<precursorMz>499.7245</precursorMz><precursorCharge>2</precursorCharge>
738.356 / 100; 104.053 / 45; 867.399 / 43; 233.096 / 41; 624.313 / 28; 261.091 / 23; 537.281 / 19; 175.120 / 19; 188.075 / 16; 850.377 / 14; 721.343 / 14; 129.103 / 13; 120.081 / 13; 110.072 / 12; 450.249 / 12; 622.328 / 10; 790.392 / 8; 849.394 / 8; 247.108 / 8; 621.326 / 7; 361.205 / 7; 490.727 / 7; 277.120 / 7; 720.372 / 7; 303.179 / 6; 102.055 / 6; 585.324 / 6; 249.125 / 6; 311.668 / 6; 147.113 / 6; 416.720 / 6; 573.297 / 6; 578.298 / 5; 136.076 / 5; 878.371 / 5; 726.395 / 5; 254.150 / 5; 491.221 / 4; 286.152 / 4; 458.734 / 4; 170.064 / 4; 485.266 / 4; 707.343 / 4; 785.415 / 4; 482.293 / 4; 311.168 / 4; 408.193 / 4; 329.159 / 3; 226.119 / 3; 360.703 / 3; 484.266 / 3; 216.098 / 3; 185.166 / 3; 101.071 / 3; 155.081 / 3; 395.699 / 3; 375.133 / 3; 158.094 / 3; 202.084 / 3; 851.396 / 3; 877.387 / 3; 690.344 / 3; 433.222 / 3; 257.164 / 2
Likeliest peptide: MENSSFQR
Confidence in the match: almost certain
PTMs: none
Formula: C40H63N13O15S
Monoisotopic mass: 997.4287 Da
Precursor mass error: +5.7 ppm
Source protein: Oxidoreductase family member subunit beta (MMP0305, Q6M0G6)
Protein's organism: Methanococcus maripaludis
Measured neutral mass: 997.434 Da
Residues whose order the peaks leave open: none
Annotation:
175.120	y1
303.179	y2
450.249	y3
537.281	y4
624.313	y5
738.356	y6
867.399	y7
261.091	b2
375.133	b3
158.094	y1-NH3
286.152	y2-NH3
433.222	y3-NH3
849.394	y7-H2O
850.377	y7-NH3
233.096	a2
202.084	int. NS
101.071	immonium Q
102.055	immonium E
104.053	immonium M
120.081	immonium F

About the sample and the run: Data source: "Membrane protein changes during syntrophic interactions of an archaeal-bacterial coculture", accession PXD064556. The study's record names Nitratidesulfovibrio vulgaris str. Hildenborough and Methanococcus maripaludis S2. The sample: material: whole cells; medium: CCMA medium, anaerobic, 37 °C; time: stationary phase. Digest: trypsin. Fragmentation by HCD; spectra measured on Orbitrap Exploris 480.